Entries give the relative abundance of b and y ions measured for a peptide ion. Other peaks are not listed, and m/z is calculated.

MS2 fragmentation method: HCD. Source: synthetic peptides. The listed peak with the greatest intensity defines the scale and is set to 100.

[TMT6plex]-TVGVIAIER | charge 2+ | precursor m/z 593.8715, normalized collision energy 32
175.119	100	y1+
304.162	6	y2+
331.218	37	b1+
417.246	3	y3+
430.286	24	b2+
487.308	18	b3+
488.283	9	y4+
586.376	85	b4+
601.367	14	y5+
699.460	62	b5+
757.457	39	y7+
770.497	93	b6+
856.525	43	y8+
883.581	33	b7+
1012.624	44	b8+

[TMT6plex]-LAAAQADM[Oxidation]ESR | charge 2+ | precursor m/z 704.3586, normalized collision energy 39
175.119	59	y1+
262.151	64	y2+
343.254	100	b1+
391.194	16	y3+
414.291	77	b2+
485.328	71	b3+
538.229	29	y4+
556.366	60	b4+
684.424	48	b5+
755.461	25	b6+
870.488	88	b7+
923.389	3	y8+
994.426	4	y9+
1065.463	8	y10+

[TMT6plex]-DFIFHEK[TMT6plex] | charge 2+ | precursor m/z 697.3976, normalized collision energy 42
345.197	100	b1+
376.276	61	y1+
492.266	86	b2+
505.318	45	y2+
605.350	59	b3+
642.377	36	y3+
752.418	34	b4+
789.446	23	y4+
889.477	10	b5+
902.530	4	y5+
1018.520	4	b6+
1049.598	5	y6+

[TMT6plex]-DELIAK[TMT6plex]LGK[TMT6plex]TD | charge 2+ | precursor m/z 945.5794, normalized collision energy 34
345.197	84	b1+
474.240	84	b2+
560.361	17	y6++
564.855	18	b6++
587.324	85	b3+
592.350	16	y3+
595.879	22	y7++
621.397	15	b7++
649.372	67	y4+
649.908	6	b8++
652.421	20	y8++
700.408	70	b4+
708.963	27	y9++
762.456	60	y5+
771.445	37	b5+
773.484	100	y10++
828.537	87	b9++
879.061	60	b10++
1119.714	30	y6+
1128.703	43	b6+
1190.751	55	y7+
1241.787	26	b7+
1298.808	8	b8+
1303.835	23	y8+
1416.919	15	y9+
1545.962	17	y10+

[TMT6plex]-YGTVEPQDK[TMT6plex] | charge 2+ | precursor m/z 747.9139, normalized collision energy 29
376.276	99	y1+
393.234	30	b1+
450.255	11	b2+
491.303	4	y2+
551.303	15	b3+
650.371	27	b4+
716.414	100	y4+
779.414	84	b5+
845.457	25	y5+
944.525	10	y6+
1004.525	4	b7+
1045.573	4	y7+
1102.594	29	y8+
1119.552	68	b8+

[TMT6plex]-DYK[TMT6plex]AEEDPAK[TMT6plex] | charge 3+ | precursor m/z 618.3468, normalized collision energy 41
272.686	1	y3++
345.197	22	b1+
376.276	31	y1+
433.263	5	b3++
447.313	12	y2+
468.781	5	b4++
508.260	7	b2+
533.303	13	b5++
544.366	100	y3+
597.824	9	b6++
655.337	63	b7++
659.393	7	y4+
673.390	2	y8++
703.864	2	b8++
739.382	2	b9++
754.922	7	y9++
788.435	3	y5+
865.518	2	b3+
917.478	3	y6+
936.555	1	b4+
988.515	5	y7+
1065.598	2	b5+
1194.641	1	b6+
1309.668	7	b7+

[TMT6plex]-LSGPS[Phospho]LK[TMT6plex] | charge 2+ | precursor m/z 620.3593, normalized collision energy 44
343.254	94	b1+
376.276	100	y1+
430.286	63	b2+
487.308	53	b3+
489.360	42	y2+
584.361	6	b4+

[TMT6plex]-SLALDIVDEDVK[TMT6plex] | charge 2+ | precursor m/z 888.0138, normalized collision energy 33
317.202	33	b1+
376.276	46	y1+
430.286	37	b2+
475.344	91	y2+
501.323	55	b3+
590.371	17	y3+
614.407	29	b4+
719.414	40	y4+
729.434	100	b5+
834.441	27	y5+
842.518	32	b6+
933.509	26	y6+
941.587	19	b7+
1046.593	31	y7+
1056.614	31	b8+
1161.620	22	y8+
1185.656	8	b9+
1274.704	14	y9+
1300.683	32	b10+
1345.741	13	y10+
1399.752	7	b11+
1458.825	6	y11+

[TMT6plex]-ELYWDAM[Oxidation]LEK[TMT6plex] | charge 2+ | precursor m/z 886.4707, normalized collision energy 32
359.213	73	b1+
376.276	58	y1+
472.297	74	b2+
505.318	28	y2+
618.402	26	y3+
635.360	71	b3+
765.438	6	y4+
821.440	24	b4+
836.475	23	y5+
936.466	100	b5+
951.502	11	y6+
1007.504	27	b6+
1137.581	13	y7+
1154.539	7	b7+
1267.623	3	b8+
1300.645	9	y8+
1396.666	7	b9+
1413.729	5	y9+

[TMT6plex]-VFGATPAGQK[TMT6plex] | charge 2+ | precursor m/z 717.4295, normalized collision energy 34
329.239	93	b1+
365.226	6	y5++
376.276	38	y1+
415.750	2	y6++
476.307	30	b2+
504.334	9	y2+
533.328	23	b3+
553.314	2	y9++
561.356	29	y3+
604.366	40	b4+
632.393	7	y4+
705.413	55	b5+
729.446	100	y5+
830.493	18	y6+
873.503	6	b7+
901.530	6	y7+
930.525	3	b8+
958.552	19	y8+
1058.583	5	b9+
1105.620	30	y9+

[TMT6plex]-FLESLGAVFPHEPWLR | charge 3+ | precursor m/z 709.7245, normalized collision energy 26
175.119	7	y1+
377.239	2	b1+
419.222	20	y6++
467.748	91	y7++
490.323	3	b2+
541.283	34	y8++
571.335	28	y4+
590.817	7	y9++
619.365	6	b3+
626.335	2	y10++
654.846	3	y11++
700.378	16	y5+
706.397	10	b4+
714.398	9	b11++
754.904	2	y13++
778.919	20	b12++
819.481	7	b5+
827.446	1	b13++
837.437	13	y6+
876.503	20	b6+
920.485	3	b14++
934.489	100	y7+
947.540	63	b7+
977.027	7	b15++
1046.608	50	b8+
1081.558	30	y8+
1180.626	5	y9+
1193.677	29	b9+
1308.685	2	y11+

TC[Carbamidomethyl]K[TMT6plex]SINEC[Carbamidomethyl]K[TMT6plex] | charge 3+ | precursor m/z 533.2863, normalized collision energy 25
262.086	7	b2+
268.657	2	y2++
310.175	13	b3++
333.178	3	y3++
353.691	23	b4++
376.276	19	y1+
390.200	18	y4++
410.233	18	b5++
446.742	2	y5++
467.255	12	b6++
490.258	2	y6++
531.776	9	b7++
536.306	36	y2+
619.344	7	b3+
665.349	30	y3+
668.887	12	y7++
706.376	11	b4+
748.902	2	y8++
779.392	100	y4+
819.460	18	b5+
892.476	3	y5+
933.503	2	b6+
979.508	2	y6+